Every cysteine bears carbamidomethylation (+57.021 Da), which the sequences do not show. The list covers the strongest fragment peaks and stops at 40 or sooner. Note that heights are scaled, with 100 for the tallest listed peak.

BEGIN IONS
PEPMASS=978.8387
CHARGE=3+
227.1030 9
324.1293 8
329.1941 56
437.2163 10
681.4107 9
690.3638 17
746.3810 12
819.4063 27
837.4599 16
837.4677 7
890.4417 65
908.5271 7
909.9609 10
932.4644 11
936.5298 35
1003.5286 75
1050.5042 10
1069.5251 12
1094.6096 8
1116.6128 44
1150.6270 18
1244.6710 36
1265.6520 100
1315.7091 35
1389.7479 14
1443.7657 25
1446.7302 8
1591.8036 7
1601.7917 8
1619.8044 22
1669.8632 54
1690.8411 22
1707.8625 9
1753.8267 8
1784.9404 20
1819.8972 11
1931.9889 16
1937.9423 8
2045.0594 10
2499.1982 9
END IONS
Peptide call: KRPEASPAVVDDPEGAAQLLAECELLR, probability 90%
Mods: only the fixed ones
Formula: C125H208N36O43S
Explained intensity: 76%
Bonds covered: 12 of 26
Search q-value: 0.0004
Source protein: DUF3806 domain-containing protein (SRIMR7_07550, A0ABY3YXE2)
Protein positions: 11-37
Organism: Streptomyces rimosus
Measured neutral mass: 2933.494 Da
Ions assigned: y5 at 690.3638; y6 at 819.4063; y7 at 890.4417; y8 at 1003.5286; y9 at 1116.6128; y10 at 1244.6710; y11 at 1315.7091; y13 at 1443.7657; y15 at 1669.8632; b8 at 837.4599; b9 at 936.5298; b11 at 1150.6270; b12 at 1265.6520; b14 2+ at 746.3810; b16 at 1619.8044; b17 at 1690.8411; b18 2+ at 909.9609; b19 at 1931.9889; b20 at 2045.0594; y7-NH3 2+ at 437.2163; b16-H2O at 1601.7917; a16 at 1591.8036; int(PE) at 227.1030

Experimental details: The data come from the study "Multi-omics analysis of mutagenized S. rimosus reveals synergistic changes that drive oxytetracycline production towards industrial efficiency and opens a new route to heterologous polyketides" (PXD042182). The sample analysed here came from Streptomyces rimosus subsp. rimosus. Multi-omics comparison of wild-type Streptomyces rimosus with a classical-mutagenesis oxytetracycline hyperproducer, and a derivative in which the oxytetracycline cluster was deleted, grown in mannitol minimal medium. Label-free proteomes were taken during the oxytetracycline production phase (24 h) in biological triplicates. The runs here are MaxQuant peak-list partitions that each contain spectra from all samples. Sample conditions: material: cells. The protein sample was treated with trypsin for digestion. The mass spectrometer was Q Exactive HF. Fragment peaks have been charge-reduced to 1+ wherever their charge could be determined.